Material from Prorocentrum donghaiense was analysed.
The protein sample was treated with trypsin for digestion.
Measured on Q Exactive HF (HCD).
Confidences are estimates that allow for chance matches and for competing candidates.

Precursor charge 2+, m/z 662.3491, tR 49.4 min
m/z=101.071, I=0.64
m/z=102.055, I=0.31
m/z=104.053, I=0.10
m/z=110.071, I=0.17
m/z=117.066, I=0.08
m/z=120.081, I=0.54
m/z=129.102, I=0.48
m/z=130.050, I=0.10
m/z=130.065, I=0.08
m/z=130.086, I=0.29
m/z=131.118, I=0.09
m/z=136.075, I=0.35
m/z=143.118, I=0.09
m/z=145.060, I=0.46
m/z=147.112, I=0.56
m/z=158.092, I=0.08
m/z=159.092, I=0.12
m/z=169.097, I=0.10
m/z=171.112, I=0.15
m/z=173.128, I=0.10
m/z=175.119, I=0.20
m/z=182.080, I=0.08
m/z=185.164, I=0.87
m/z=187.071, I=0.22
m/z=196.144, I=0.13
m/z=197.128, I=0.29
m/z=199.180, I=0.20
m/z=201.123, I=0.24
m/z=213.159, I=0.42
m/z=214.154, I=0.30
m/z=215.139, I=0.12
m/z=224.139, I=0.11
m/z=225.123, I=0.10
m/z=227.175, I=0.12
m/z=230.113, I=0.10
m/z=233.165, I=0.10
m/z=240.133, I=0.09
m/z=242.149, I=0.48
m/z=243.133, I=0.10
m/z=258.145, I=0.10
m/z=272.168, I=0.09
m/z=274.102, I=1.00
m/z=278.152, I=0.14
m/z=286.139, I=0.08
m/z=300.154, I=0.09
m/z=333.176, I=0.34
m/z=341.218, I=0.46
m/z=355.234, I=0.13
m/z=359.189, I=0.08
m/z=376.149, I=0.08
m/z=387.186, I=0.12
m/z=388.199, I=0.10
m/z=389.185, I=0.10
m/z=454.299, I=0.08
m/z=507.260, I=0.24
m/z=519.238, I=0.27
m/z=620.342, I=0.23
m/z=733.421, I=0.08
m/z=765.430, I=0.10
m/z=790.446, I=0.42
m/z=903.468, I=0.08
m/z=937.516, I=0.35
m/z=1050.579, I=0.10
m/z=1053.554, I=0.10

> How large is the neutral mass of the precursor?
It is 1322.684 Da, since (m/z − 1.00728) × 2 gives that value.

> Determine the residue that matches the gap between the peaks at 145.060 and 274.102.
The gap is 129.042, which matches glutamate (E), residue mass 129.043.

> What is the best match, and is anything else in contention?
SGEIFGILTQMK
Assignment confidence: almost certain, 99%

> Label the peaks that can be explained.
147.112 y1, 278.152 y2, 507.260 y4, 620.342 y5, 733.421 y6, 790.446 y7, 937.516 y8, 145.060 b2, 274.102 b3, 387.186 b4, 129.102 y1-H2O, 130.086 y1-NH3, 388.199 y3-H2O, 389.185 y3-NH3, 117.066 a2, 359.189 a4, 300.154 internal GEI, 101.071 imm. Q, 102.055 imm. E, 104.053 imm. M, 120.081 imm. F

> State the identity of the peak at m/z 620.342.
Ion: y5. m/z: 620.342. Corresponds to the last 5 residues (LTQMK), charge 1+.

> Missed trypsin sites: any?
No site was missed.

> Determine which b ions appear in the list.
b2, b3 and b4.

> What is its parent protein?
Uncharacterized protein (PCOR1329_LOCUS43130, A0ABN9TWZ5, Prorocentrum cordatum), residues 171 to 182 (other genes whose proteins hold it: 1).